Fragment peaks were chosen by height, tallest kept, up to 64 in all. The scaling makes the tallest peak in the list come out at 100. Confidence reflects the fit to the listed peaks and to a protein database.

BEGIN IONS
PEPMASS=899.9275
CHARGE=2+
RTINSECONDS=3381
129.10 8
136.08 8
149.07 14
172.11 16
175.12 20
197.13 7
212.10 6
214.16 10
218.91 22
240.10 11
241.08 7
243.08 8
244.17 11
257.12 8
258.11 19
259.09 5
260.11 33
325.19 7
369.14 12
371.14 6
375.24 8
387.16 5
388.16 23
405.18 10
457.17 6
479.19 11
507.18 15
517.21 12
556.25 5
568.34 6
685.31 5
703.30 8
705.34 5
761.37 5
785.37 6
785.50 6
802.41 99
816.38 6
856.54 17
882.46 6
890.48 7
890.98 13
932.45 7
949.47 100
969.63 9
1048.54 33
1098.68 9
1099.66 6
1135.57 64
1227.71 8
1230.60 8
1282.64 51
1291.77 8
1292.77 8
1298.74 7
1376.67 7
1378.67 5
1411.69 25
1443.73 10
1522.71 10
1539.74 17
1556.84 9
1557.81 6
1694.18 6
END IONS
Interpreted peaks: y1 at 175.12 | y3 at 375.24 | y7 at 802.41 | y8 at 949.47 | y9 at 1048.54 | y10 at 1135.57 | y11 at 1282.64 | y12 at 1411.69 | y13 at 1539.74 | b2 at 260.11 | b3 at 388.16 | b4 at 517.21 | y7-17 at 785.37 | y8-17 at 932.45 | y13-17 at 1522.71 | y13-18^2 at 761.37 | b2-17 at 243.08 | b3-17 at 371.14 | PN internal at 212.10 | QE-18 internal at 240.10 | QQ internal at 257.12 | QE internal at 258.11 | QEF-18 internal at 387.16 | QEF internal at 405.18
Peptide candidates:
  MQQEFSVFPNSETVR (confident)
Calculated mass: 1797.8356 Da
Precursor error: +2.7 ppm
Share of listed intensity explained: 63%
Bond coverage: 9 of 14
From protein: Leucine-rich PPR motif-containing protein, mitochondrial (bsf, Q9VJ86)
Residues: 441-455
Protein's organism: Drosophila melanogaster
Stretches of unproven order: M1-Q2, P9-E12, T13-V14

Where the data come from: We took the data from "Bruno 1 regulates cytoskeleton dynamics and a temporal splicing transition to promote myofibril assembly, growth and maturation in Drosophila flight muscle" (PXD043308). Sample organism: Drosophila melanogaster. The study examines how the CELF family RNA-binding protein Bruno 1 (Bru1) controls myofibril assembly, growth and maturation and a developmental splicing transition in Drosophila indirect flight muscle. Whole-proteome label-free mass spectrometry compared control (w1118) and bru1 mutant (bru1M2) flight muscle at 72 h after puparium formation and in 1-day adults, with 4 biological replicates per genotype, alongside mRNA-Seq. Experimental condition: material: flight muscle. Digest: trypsin. Instrument: Q Exactive HF, HCD.